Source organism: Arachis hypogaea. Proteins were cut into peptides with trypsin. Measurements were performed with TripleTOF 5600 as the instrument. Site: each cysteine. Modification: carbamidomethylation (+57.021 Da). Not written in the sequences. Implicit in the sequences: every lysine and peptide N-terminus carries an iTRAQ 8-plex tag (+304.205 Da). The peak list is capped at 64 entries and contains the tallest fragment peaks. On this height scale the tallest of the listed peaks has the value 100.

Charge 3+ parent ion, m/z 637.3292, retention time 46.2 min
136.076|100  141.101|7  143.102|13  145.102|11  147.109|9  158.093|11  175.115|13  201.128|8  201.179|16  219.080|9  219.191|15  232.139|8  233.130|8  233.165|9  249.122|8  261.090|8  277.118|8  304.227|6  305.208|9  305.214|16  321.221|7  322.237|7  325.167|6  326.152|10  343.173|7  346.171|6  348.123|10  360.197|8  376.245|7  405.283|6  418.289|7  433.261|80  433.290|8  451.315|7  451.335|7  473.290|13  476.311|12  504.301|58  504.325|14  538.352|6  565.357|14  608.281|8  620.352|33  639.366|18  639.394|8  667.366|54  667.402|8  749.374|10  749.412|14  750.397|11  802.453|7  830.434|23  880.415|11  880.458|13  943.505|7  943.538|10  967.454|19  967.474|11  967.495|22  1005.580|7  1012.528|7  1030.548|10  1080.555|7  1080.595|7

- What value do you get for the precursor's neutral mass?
  Mass (neutral) 1908.966 Da, computed as (m/z − 1.00728) × 3.

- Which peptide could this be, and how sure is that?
  QAYYLSMEFLQGR (firm)

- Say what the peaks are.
  y2 232.139 | y3 360.197 | y4 473.290 | y5 620.352 | y8 967.474 | y9 1080.555 | b2 504.301 | b3 667.366 | b4 830.434 | b5 943.505 | b6 1030.548 | y1-NH3 158.093 | y3-NH3 343.173 | b6-H2O 1012.528 | a1 405.283 | a2 476.311 | a3 639.366 | internal SM 219.080 | internal EF-CO 249.122 | internal ME 261.090 | internal EF 277.118 | internal SME 348.123 | imm. Y 136.076 | whole tag 305.214